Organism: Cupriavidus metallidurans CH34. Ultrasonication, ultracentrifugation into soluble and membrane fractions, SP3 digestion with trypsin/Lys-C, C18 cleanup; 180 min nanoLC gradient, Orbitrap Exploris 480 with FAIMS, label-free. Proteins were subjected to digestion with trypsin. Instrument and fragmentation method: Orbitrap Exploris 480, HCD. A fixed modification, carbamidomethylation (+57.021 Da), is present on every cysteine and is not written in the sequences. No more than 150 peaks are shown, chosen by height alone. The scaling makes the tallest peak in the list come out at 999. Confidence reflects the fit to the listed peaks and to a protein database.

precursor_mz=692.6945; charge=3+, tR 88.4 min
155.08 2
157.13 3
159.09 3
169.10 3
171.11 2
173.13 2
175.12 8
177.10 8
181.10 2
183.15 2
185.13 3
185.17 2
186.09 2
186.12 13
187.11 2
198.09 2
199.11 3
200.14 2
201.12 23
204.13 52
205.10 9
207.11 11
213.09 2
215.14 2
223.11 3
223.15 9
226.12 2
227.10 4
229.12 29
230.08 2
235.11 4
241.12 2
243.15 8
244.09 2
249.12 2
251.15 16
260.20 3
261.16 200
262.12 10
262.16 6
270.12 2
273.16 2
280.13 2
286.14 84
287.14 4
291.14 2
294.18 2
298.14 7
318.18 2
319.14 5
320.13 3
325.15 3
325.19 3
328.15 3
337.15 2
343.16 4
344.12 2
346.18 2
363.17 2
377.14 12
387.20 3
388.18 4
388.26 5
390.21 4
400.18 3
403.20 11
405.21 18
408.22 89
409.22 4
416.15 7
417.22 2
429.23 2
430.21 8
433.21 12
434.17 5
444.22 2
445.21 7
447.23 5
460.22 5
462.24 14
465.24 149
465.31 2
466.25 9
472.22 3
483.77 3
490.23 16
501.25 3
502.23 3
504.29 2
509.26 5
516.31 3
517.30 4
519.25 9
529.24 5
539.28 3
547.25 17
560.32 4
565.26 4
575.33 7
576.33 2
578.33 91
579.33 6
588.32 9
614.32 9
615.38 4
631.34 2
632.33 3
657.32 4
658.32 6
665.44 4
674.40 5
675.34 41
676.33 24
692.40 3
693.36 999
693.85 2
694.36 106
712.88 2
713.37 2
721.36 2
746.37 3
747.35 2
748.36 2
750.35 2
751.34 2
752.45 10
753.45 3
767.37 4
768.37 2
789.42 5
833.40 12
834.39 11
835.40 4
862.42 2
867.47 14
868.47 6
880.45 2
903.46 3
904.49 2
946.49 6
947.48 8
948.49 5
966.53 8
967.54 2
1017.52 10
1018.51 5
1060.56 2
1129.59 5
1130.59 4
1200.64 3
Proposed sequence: HLPGVAVDNNLISDNEGALK 0.90
Elemental formula: C89H146N26O31
Calculated monoisotopic mass: 2075.0647 Da
Precursor error: -1.5 ppm
Cleavages seen: 14 of 19
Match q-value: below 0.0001
Taxon: Cupriavidus metallidurans
Observed mass: 2075.062 Da
Peak labels:
* 223.15 = a2
* 251.15 = b2
* 260.20 = y2
* 388.26 = y4
* 504.29 = b5
* 509.26 = b10^2
* 517.30 = y5
* 575.33 = b6
* 614.32 = y6-NH3
* 631.34 = y6
* 674.40 = b7
* 746.37 = y7
* 789.42 = b8
* 833.40 = y8
* 903.46 = b9
* 946.49 = y9
* 1017.52 = b10